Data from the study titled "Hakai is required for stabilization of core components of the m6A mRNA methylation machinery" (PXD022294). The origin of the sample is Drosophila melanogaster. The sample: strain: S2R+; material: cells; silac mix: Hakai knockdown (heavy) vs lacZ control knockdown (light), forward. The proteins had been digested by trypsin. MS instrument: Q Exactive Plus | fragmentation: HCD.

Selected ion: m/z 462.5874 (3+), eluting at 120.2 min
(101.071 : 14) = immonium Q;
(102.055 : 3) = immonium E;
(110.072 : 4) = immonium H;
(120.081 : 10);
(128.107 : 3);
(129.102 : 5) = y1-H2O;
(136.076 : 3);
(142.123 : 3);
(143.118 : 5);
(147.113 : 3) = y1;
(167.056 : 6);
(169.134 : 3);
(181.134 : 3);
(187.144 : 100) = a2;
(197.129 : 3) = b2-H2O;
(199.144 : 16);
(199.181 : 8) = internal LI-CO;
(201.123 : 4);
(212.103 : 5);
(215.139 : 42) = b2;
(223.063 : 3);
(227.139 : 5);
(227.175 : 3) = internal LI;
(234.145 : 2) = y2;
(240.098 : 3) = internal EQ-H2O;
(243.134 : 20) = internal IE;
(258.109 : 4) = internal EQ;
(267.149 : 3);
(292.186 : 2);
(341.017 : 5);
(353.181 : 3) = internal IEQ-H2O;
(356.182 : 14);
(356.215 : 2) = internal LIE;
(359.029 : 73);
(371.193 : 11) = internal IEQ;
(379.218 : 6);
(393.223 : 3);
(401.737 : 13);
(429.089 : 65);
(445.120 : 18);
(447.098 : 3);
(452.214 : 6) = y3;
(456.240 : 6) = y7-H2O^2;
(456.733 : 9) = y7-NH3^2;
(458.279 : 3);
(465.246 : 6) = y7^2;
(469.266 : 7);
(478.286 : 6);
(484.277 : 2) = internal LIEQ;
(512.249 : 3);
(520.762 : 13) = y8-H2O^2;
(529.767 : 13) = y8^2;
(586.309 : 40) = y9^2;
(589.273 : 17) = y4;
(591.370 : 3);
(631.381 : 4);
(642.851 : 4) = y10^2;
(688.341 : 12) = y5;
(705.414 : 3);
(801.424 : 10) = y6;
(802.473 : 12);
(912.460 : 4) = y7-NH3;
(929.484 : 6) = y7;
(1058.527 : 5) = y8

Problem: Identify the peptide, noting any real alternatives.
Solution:
1) TLIEQLVHW(diox)SK (0.90)

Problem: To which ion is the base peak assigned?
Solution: The m/z 187.144 peak is a2, meaning the first 2 residues (TL), charge 1+, minus CO.